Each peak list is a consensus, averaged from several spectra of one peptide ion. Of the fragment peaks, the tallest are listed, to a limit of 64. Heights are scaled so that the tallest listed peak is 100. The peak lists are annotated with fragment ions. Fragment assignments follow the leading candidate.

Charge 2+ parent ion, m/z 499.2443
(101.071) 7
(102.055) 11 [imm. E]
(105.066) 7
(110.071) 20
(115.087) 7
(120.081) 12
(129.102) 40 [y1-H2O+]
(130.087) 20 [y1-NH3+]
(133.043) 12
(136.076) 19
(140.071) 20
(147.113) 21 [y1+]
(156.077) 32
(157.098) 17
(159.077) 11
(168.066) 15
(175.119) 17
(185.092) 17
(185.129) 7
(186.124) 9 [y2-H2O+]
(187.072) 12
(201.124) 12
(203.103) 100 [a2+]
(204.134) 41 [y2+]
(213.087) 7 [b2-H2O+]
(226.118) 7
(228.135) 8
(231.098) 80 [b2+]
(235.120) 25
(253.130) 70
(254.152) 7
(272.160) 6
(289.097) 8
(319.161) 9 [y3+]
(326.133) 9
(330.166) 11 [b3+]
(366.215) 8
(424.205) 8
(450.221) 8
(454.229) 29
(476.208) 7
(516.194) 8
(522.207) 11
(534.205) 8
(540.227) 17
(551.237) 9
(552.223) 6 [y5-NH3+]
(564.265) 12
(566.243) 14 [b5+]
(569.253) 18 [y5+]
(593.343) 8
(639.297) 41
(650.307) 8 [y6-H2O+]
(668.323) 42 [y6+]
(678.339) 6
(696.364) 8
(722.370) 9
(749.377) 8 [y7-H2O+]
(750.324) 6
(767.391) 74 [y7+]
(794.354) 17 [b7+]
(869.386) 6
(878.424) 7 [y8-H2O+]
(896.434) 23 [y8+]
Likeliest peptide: TEVVDIDGK, carrying a sodium ion in place of a proton (+21.982 Da) at an undetermined site
Reliability: 0.99
Protein's organism: Escherichia coli

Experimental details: Species: Escherichia coli. The fragmentation method was HCD.